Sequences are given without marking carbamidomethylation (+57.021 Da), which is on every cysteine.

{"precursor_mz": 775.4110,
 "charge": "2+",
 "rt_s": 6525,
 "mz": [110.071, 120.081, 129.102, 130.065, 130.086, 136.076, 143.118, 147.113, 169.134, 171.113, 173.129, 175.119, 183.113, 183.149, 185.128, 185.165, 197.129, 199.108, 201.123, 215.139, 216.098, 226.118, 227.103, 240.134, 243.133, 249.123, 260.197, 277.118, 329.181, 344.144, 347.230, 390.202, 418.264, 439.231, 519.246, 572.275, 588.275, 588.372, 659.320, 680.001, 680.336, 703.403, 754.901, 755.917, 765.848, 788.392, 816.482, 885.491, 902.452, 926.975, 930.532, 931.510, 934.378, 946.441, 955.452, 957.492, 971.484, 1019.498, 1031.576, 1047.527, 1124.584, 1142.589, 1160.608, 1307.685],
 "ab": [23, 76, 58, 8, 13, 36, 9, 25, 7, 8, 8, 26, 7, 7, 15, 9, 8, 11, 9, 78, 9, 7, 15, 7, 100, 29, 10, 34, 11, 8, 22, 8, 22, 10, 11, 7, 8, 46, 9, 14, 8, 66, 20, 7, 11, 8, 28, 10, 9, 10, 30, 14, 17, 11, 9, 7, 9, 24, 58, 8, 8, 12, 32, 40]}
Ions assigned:
147.113 → y1
260.197 → y2
347.230 → y3
418.264 → y4
588.372 → y6
703.403 → y7
816.482 → y8
930.532 → y9
1031.576 → y10
1160.608 → y11
1307.685 → y12
243.133 → b2
390.202 → b3
519.246 → b4
129.102 → y1-H2O
130.086 → y1-NH3
215.139 → a2
143.118 → GL-CO internal
171.113 → GL internal
173.129 → SI-CO internal
183.113 → SI-H2O internal
185.128 → LA internal
201.123 → SI internal
216.098 → TN internal
249.123 → EF-CO internal
277.118 → EF internal
329.181 → TNI internal
120.081 → imm(F)
Putative peptide: LEFETNIDGLASIK (prob. 0.99)
Molecular formula: C69H112N16O24
Mass error: +2.5 ppm
Intensity explained: 67%
Bonds covered: 11 of 13
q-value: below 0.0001
From protein: Cell division protein FtsZ (ftsZ, A0ABM5LVY4)
Protein positions: 2-15
Species: Bacillus atrophaeus
Order not fixed by the main ion series: L1-E2, G9-L10

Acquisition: In terms of species, the sample is from Bacillus atrophaeus ATCC 9372. Conditions of this sample: strain: ATCC 9372; material: spores; extract: SDS-PAGE single band, trypsin digest. The peptides come from proteins digested with trypsin. Mass spectrometer: Q Exactive HF.